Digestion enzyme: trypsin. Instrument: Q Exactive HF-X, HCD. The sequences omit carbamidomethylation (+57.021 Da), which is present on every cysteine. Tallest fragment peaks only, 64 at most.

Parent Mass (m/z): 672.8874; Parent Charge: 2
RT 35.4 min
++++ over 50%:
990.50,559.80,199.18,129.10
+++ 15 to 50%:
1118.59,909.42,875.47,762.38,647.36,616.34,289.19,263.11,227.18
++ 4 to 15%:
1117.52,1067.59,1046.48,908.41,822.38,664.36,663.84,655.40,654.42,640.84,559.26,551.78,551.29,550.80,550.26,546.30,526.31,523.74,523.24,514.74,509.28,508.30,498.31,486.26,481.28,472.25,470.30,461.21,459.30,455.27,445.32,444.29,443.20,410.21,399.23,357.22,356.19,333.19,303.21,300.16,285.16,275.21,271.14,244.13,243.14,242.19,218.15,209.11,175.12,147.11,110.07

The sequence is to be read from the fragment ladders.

The precursor at m/z 672.8874, charge 2+, has a neutral mass of 1343.760 Da.

Reading from the C-terminal end, the y series starts at water plus a proton (19.018):
y1 175.12: +156.10 = R
y3 333.19: +158.07 = a gap (could be A + S, or G + T, in either order)
y5 546.30: +213.11 = a gap (could be G + R, or N + V, in either order)
y6 647.36: +101.06 = T
y7 762.38: +115.02 = D
y8 875.47: +113.09 = L/I
y9 990.50: +115.03 = D
y10 1118.59: +128.09 = K
MH+ - last y ion: 226.18 = perhaps L/I + L/I

b series from the N-terminal end, starting value H+ (1.007):
b2 227.18: +226.17 = perhaps L/I + L/I
b4 470.30: +243.12 = a gap (could be D + K, or G + W, or R + S, in either order)

Putting the steps together: [226.17]KDLDT[213.11][158.07]R. This is not a full sequence. Mass does not tell L from I, so L stands for either.

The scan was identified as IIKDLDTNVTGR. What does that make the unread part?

- II: calculated 226.168, observed 226.17
- NV: calculated 213.111, observed 213.11
- TG: calculated 158.069, observed 158.07
The peptide's calculated mass is 1343.741 Da.

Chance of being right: 99%
Marked peaks: y1 (175.12), y3 (333.19), y5 (546.30), y6 (647.36), y7 (762.38), y8 (875.47), y9 (990.50), y10 (1118.59), y10++ (559.80), y11++ (616.34), b2 (227.18), b4 (470.30), y10-H2O++ (550.80), y10-NH3++ (551.29), a2 (199.18), internal IK (242.19), internal KD (244.13), internal IKD (357.22), internal KDLD (472.25)